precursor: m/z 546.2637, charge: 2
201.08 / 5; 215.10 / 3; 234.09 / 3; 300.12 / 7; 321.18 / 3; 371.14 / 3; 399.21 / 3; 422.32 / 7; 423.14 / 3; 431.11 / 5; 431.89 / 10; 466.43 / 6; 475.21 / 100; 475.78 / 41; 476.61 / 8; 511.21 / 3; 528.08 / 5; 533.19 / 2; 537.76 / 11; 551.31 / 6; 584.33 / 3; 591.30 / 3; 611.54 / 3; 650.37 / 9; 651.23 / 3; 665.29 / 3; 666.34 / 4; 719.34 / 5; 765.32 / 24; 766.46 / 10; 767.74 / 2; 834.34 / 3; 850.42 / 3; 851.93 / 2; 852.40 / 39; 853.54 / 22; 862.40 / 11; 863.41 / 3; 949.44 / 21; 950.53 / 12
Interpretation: AAPSDVETSSK
Reliability: secure
Alternative assignments: none
Modified residues: none; Molecular formula: C44H74N12O20; Calculated mass: 1090.5142 Da; Precursor mass error: -1.3 ppm; Bonds covered: 8 of 10; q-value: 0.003; Residues the ladder does not order: S10-K11
Ion assignments:
201.08 / 5 <?>; 215.10 / 3 <?>; 234.09 / 3 <y2>; 300.12 / 7 <?>; 321.18 / 3 <y3>; 371.14 / 3 <?>; 399.21 / 3 <?>; 422.32 / 7 <y4>; 423.14 / 3 <?>; 431.11 / 5 <?>; 431.89 / 10 <?>; 466.43 / 6 <?>; 475.21 / 100 <y9^2>; 475.78 / 41 <?>; 476.61 / 8 <?>; 511.21 / 3 <?>; 528.08 / 5 <?>; 533.19 / 2 <y5-18>; 537.76 / 11 <?>; 551.31 / 6 <y5>; 584.33 / 3 <?>; 591.30 / 3 <?>; 611.54 / 3 <?>; 650.37 / 9 <y6>; 651.23 / 3 <y6 M+1>; 665.29 / 3 <?>; 666.34 / 4 <?>; 719.34 / 5 <?>; 765.32 / 24 <y7>; 766.46 / 10 <y7 M+1>; 767.74 / 2 <?>; 834.34 / 3 <y8-18>; 850.42 / 3 <?>; 851.93 / 2 <?>; 852.40 / 39 <y8>; 853.54 / 22 <y8 M+1>; 862.40 / 11 <?>; 863.41 / 3 <?>; 949.44 / 21 <y9>; 950.53 / 12 <y9 M+1>

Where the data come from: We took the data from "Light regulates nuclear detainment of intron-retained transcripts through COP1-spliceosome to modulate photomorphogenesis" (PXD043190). Sampled organism(s): Arabidopsis thaliana. Recorded for this sample: genotype: DCS6 overexpression (YFP tag); treatment: immunoprecipitation bait DCS6 (YFP tag). Cleaved with trypsin. Peptides were fragmented with HCD and the spectra were recorded on Orbitrap Fusion. The fragment scans are low resolution (about ±0.5 m/z).